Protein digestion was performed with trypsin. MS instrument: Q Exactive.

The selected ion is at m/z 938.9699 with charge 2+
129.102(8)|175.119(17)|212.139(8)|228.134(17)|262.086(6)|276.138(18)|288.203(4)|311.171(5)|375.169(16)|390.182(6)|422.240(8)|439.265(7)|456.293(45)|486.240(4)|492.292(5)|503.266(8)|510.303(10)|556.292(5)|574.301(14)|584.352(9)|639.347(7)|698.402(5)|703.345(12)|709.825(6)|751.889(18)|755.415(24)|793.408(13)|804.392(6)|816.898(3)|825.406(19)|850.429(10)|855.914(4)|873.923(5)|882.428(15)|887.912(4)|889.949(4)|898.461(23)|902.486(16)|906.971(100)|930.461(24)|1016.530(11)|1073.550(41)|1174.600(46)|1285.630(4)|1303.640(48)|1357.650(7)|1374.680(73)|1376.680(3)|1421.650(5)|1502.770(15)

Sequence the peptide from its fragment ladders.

Taking the precursor at m/z 938.9699 with its charge of 2+, we get a neutral mass of 1875.925 Da.

The y ions, taken from the C-terminus, build up from water plus a proton (19.018):
y1 175.119: +156.101 = R
y2 288.203: +113.084 = L/I
y4 456.293: +168.090 = a gap (could be A + P, in either order)
y5 584.352: +128.059 = Q
y7 755.415: +171.063 = a gap (could be G + N, in either order)
y8 902.486: +147.071 = F
y9 1016.530: +114.044 = N
y10 1073.550: +57.020 = G
y11 1174.600: +101.050 = T
y12 1303.640: +129.040 = E
y13 1374.680: +71.040 = A
y14 1502.770: +128.090 = K
How far from the last y ion to MH+? 374.16 = an unassigned stretch

The b ladder begins at 1.007 (a proton) and is read from the N-terminus:
b2 228.134: +227.127 = a gap (could be A + R, or L/I + N, or Q + V, in either order)
b3 375.169: +147.035 = M(+15.99)
b4 503.266: +128.097 = K
b5 574.301: +71.035 = A
b6 703.345: +129.044 = E
b7 804.392: +101.047 = T
b(n) 1421.650: +617.258 = an unassigned stretch

From these steps alone: [227.127 Da]M[Oxidation]KAETGNF[171.063 Da]Q[168.090 Da]LR. L = Leu or Ile.

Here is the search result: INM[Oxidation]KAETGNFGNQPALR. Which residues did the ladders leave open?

Gap 227.127 -> IN (227.127)
Gap 171.063 -> GN (171.064)
Gap 168.090 -> PA (168.090)
Calculated mass 1875.926 Da; observed 1875.925 Da.

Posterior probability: 0.99
Peak labels:
* 175.119 = y1
* 228.134 = b2
* 262.086 = int. NM[Oxidation]
* 276.138 = int. M[Oxidation]K
* 288.203 = y2
* 311.171 = b3-CH4SO
* 375.169 = b3
* 390.182 = int. NM[Oxidation]K
* 439.265 = y4-NH3
* 456.293 = y4
* 486.240 = b4-NH3
* 503.266 = b4
* 510.303 = b5-CH4SO
* 556.292 = b5-H2O
* 574.301 = b5
* 584.352 = y5
* 639.347 = b6-CH4SO
* 703.345 = b6
* 751.889 = y14++
* 755.415 = y7
* 793.408 = y15-CH4SO++
* 804.392 = b7
* 816.898 = y15-NH3++
* 825.406 = y15++
* 850.429 = y16-CH4SO++
* 873.923 = y16-NH3++
* 882.428 = y16++
* 902.486 = y8
* 906.971 = prec-CH4SO++
* 930.461 = prec-NH3++
* 1016.530 = y9
* 1073.550 = y10
* 1174.600 = y11
* 1285.630 = y12-H2O
* 1303.640 = y12
* 1357.650 = y13-NH3
* 1374.680 = y13
* 1421.650 = b13
* 1502.770 = y14